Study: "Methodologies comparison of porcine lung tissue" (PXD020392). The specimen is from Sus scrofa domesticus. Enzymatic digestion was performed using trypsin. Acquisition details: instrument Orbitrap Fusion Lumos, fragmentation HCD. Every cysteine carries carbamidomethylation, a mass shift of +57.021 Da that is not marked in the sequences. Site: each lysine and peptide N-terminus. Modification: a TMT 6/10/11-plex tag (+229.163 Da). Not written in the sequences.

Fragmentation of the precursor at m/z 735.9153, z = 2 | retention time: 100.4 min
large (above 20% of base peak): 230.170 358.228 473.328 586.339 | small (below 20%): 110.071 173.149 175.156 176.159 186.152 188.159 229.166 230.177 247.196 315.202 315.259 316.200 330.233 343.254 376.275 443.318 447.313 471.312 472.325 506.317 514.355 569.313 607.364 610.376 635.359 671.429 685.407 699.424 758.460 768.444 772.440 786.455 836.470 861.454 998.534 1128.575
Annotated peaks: 376.275 -> y(1); 447.313 -> y(2); 610.376 -> y(3); 1128.575 -> y(8); 343.254 -> b(1); 471.312 -> b(2); 586.339 -> b(3); 861.454 -> b(6); 569.313 -> b(3)-NH3; 315.259 -> a(1); 443.318 -> a(2); 230.170 -> tag ion
Putative peptide: LQDTSSYAK - 70% / IYEPEYAK - 10%
Neutral mass: 1469.816 Da